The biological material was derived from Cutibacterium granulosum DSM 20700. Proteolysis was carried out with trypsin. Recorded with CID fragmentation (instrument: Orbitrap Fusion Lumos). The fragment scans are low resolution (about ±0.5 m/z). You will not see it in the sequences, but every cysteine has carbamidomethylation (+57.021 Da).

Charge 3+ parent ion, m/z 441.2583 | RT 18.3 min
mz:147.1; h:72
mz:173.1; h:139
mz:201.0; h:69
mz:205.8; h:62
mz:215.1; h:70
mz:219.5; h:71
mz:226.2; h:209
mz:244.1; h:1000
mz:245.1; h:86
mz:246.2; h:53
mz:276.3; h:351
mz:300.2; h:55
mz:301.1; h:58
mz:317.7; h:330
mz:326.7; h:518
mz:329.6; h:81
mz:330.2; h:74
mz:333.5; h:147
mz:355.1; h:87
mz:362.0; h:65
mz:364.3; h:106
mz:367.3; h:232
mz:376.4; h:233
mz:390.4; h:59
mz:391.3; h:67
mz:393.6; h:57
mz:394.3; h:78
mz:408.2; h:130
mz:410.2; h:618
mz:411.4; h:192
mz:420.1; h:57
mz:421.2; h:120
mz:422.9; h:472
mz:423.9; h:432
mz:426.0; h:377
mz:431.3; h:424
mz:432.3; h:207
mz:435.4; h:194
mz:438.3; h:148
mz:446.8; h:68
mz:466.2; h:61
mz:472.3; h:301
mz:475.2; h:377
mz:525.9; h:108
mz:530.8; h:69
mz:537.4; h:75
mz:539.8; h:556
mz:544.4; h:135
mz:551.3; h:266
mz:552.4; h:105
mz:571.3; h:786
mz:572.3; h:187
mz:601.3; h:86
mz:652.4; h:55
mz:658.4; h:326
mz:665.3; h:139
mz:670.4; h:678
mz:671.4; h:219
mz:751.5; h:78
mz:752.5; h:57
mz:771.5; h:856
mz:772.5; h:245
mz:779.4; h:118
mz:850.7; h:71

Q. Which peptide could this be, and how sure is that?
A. RGSHITVVVEPK
ID confidence: very high

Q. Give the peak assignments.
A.
147.1 → y1
226.2 → y2-H2O
244.1 → y2
276.3 → b5 2+
301.1 → b3
317.7 → b6-H2O 2+ or b9 3+
326.7 → b6 2+
355.1 → y3-H2O
367.3 → b7-H2O 2+
376.4 → b7 2+
421.2 → b4-NH3
426.0 → b8 2+
435.4 → prec-H2O 3+
438.3 → b4
472.3 → y4
475.2 → b9 2+
530.8 → b10-H2O 2+
539.8 → b10 2+
551.3 → b5
552.4 → b5 isotope
571.3 → y5
572.3 → y5 isotope
670.4 → y6
671.4 → y6 isotope
751.5 → b7
771.5 → y7
772.5 → y7 isotope

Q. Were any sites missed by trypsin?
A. 1, C-terminal to R1.

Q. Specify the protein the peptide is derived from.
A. Large ribosomal subunit protein uL22 (rplV, U1G9Q9), residues 117 to 128.

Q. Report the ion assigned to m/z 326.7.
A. For m/z 326.7, the assignment is b6 2+: the first 6 residues (RGSHIT), charge 2+.

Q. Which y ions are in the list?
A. y1, y2, y4, y5, y6 and y7.